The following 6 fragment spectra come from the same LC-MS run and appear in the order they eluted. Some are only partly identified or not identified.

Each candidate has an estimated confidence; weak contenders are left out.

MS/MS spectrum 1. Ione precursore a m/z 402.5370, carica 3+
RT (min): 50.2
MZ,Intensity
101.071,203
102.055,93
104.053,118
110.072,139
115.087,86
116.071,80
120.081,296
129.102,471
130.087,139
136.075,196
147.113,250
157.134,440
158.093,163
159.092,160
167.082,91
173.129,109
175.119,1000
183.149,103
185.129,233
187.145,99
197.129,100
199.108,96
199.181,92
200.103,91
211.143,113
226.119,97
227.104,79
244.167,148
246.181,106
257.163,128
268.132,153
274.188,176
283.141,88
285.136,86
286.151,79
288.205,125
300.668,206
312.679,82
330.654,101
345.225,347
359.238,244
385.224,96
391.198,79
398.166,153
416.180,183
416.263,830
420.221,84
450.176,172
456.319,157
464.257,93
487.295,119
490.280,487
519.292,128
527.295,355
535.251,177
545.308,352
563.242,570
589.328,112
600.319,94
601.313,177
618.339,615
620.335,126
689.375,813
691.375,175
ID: GDKDFPEAAVR picked at isotope +1
Reliability: 99%
Peak assignments: 102.055 = immonium E | 120.081 = immonium F | 158.093 = y1-NH3 | 175.119 = y1 | 257.163 = y2-NH3 | 274.188 = y2 | 283.141 = b3-H2O | 312.679 = y6-H2O^2+ | 330.654 = b6^2+ | 345.225 = y3 | 391.198 = int KDF | 398.166 = b4-H2O | 416.180 = b4 | 416.263 = y4 | 527.295 = y5-H2O | 535.251 = a5 | 545.308 = y5 | 563.242 = b5

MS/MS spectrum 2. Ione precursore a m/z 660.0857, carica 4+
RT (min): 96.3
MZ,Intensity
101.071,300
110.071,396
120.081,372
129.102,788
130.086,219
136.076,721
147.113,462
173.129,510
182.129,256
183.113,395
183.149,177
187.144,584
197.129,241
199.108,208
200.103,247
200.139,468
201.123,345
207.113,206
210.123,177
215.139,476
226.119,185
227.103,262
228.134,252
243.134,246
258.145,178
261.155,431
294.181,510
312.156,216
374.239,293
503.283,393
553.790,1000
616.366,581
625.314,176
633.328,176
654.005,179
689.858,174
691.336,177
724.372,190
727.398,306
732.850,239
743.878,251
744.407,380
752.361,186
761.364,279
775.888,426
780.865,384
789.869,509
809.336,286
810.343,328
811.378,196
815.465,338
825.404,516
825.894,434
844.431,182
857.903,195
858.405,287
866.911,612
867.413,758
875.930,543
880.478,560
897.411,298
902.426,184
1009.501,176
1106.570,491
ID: ELEELHERLDEAGGATAAQLELNK picked at isotope +1
Reliability: 99%
Peak assignments: 101.071 = immonium Q | 110.071 = immonium H | 129.102 = y1-H2O | 130.086 = y1-NH3 | 147.113 = y1 | 215.139 = a2 | 243.134 = b2 | 261.155 = y2 | 374.239 = y3 | 503.283 = y4 | 616.366 = y5 | 727.398 = y6-NH3 | 732.850 = b12^2+ | 752.361 = b13-H2O^2+ | 761.364 = b13^2+ | 780.865 = b14-H2O^2+ | 789.869 = b14^2+ | 815.465 = y7 | 866.911 = b16-H2O^2+ | 867.413 = b16-H2O^2+ 13C | 902.426 = b17-H2O^2+

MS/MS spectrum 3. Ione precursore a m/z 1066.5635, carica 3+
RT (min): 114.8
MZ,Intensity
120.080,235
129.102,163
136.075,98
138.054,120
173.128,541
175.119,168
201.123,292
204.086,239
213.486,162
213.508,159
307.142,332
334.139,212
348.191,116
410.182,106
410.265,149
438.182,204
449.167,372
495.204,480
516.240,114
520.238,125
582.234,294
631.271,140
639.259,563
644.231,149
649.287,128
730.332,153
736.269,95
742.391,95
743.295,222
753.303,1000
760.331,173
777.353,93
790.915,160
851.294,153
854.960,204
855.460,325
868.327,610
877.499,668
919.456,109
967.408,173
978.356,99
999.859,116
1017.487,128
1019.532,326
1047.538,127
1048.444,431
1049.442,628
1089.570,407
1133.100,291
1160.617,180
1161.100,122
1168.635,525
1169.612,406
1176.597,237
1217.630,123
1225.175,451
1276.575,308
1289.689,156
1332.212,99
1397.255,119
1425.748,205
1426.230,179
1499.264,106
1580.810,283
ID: SIFGEDVLANLSIEKPGHLSPDAPVQGHIR picked at isotope +1
Reliability: 99%
Peak assignments: 120.080 = immonium F | 173.128 = a2 | 175.119 = y1 | 201.123 = b2 | 334.139 = int FGE | 348.191 = b3 | 449.167 = int FGED | 516.240 = b5-H2O | 631.271 = b6-H2O | 649.287 = b6 | 730.332 = b7-H2O | 742.391 = y14^2+ | 790.915 = y15^2+ | 854.960 = y16^2+ | 855.460 = y16^2+ 13C | 877.499 = y8 | 1019.532 = y19^2+ | 1089.570 = y10 | 1133.100 = y21^2+ | 1160.617 = b22^2+ | 1168.635 = y22^2+ | 1176.597 = y11 | 1225.175 = y23^2+ | 1289.689 = y12 | 1332.212 = y25^2+ | 1580.810 = y15

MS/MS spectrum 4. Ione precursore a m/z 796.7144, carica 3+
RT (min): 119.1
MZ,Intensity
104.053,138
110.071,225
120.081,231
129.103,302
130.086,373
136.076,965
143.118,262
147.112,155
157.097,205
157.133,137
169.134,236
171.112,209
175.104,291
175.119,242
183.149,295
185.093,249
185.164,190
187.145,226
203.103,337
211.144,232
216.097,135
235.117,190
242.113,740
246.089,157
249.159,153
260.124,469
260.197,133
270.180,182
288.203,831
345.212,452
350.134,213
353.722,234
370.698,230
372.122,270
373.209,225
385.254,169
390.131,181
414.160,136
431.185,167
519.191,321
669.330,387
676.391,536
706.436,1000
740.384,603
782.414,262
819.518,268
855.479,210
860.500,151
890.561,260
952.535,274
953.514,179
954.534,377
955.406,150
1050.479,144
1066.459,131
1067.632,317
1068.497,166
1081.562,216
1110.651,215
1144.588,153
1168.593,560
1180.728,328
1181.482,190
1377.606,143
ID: SGTNALDNMNSISEGIIHEDLR picked at isotope +2
Reliability: 70%
Other contenders: SGTNALDN(+0.98)MNSISEGIIHEDLR picked at isotope +1, 10%; SGTNALDNMN(+0.98)SISEGIIHEDLR picked at isotope +1, 10%
Deamidation and a 13C precursor both add about 1 Da.
Peak assignments for the first candidate: 104.053 = immonium M | 110.071 = immonium H | 175.119 = y1 | 288.203 = y2 | 414.160 = b5-NH3 | 431.185 = b5 | 669.330 = y5 | 782.414 = y6 | 1081.562 = y9 | 1168.593 = y10

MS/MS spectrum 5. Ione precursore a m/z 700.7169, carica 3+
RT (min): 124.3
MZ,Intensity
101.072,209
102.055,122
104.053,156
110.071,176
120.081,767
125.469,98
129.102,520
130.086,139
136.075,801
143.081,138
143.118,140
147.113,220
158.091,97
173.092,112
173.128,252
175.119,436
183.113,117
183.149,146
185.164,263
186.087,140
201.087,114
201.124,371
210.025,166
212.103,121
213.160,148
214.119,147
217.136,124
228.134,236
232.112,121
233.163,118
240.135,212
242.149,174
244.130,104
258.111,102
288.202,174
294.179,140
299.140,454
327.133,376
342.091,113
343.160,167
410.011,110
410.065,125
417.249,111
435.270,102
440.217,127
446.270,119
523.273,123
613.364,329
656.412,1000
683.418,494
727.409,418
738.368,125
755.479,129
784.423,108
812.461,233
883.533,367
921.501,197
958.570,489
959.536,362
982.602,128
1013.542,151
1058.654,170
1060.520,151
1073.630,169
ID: TAALQEGLC(+57.02)TAVQVPLTVAR picked at isotope +2
Reliability: 90%
Peak assignments: 101.072 = immonium Q | 102.055 = immonium E | 158.091 = y1-NH3 | 173.092 = b2 | 175.119 = y1 | 244.130 = b3 | 446.270 = y4 | 656.412 = y6 | 755.479 = y7 | 784.423 = b8 | 883.533 = y8 | 982.602 = y9

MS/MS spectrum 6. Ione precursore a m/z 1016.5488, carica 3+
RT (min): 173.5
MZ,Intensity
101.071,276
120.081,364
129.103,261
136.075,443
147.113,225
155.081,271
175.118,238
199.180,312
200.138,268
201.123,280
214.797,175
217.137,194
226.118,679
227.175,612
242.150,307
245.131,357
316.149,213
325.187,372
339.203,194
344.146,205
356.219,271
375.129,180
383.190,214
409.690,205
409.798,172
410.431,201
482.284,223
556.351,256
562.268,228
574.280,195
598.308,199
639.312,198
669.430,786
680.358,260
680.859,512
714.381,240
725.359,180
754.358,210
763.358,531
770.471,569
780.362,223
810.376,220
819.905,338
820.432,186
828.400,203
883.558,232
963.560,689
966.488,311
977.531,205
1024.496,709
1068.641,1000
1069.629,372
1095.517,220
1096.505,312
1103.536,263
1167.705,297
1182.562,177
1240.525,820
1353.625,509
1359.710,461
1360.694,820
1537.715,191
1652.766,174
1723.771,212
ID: NTTLGHTLQESLDDLIQVGQITPQLALK picked at isotope +1
Reliability: 75%
Other contenders: NTTLGHTLQESLDDLIQ(+0.98)VGQITPQLALK, 15%
Deamidation and a 13C precursor both add about 1 Da.
Peak assignments for the first candidate: 101.071 = immonium Q | 129.103 = y1-H2O | 147.113 = y1 | 316.149 = int SLD | 339.203 = int PQL | 344.146 = int LDD | 669.430 = y6 | 725.359 = b7 | 754.358 = b14-H2O^2+ | 763.358 = b14^2+ | 770.471 = y7 | 819.905 = b15^2+ | 820.432 = b8-H2O | 883.558 = y8 | 966.488 = b9 | 1068.641 = y10 | 1167.705 = y11 | 1182.562 = b11

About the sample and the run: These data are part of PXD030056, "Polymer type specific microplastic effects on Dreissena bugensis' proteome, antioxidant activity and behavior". Organism: Dreissena rostriformis bugensis. Quagga mussels (Dreissena bugensis) were exposed for nine days to microplastic particles of polyamide, polyethylene terephthalate, polystyrene or polylactic acid, or to ground mussel shell as a natural particle control. Behaviour, antioxidant enzyme activity and the digestive gland proteome were compared between exposure groups. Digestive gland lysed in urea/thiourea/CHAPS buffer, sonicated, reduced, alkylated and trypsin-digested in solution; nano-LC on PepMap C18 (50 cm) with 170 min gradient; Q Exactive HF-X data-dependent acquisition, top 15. Sample conditions: material: digestive gland. Protease for the digest: trypsin. Instrument: Q Exactive HF-X.